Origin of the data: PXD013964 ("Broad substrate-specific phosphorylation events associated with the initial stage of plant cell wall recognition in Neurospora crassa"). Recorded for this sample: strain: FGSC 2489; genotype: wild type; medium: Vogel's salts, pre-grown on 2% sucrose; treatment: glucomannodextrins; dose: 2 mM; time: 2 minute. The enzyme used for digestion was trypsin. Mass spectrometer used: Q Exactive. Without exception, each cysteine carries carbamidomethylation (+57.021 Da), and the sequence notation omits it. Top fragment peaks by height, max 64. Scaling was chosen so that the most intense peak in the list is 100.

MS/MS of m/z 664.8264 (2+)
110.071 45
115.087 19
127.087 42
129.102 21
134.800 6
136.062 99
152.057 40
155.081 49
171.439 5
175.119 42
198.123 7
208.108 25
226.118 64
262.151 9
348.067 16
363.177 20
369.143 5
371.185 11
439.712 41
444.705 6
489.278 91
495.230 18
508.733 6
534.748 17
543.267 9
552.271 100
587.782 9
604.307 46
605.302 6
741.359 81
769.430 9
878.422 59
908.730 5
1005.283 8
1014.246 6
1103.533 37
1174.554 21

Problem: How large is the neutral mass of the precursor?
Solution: 1327.638 Da, calculated as (m/z − 1.00728) × 2.

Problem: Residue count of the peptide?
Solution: Number of residues: 13.

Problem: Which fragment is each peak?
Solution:
* 175.12 = y(1) +R
* 489.28 = y(5)
* 604.31 = y(6) +D
* 741.36 = y(7) +H
* 371.19 = y(7)^2
* 878.42 = y(8) +H
* 439.71 = y(8)^2
* 1103.53 = y(10) +PQ
* 552.27 = y(10)^2
* 587.78 = y(11)^2 +A
* 155.08 = b(2) +GP
* 226.12 = b(3) +A
* 363.18 = b(7)^2
* 495.23 = y(9)-NH3^2
* 543.27 = y(10)-H2O^2
* 208.11 = b(3)-H2O
* 127.09 = a(2)
* 198.12 = a(3)
* 110.07 = imm. H

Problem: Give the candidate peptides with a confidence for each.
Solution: GPAPQHHDGSGLR, probability 99%

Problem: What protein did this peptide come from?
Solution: 6,7-dimethyl-8-ribityllumazine synthase (NCU09371, Q7RVJ3), residues 6 to 18.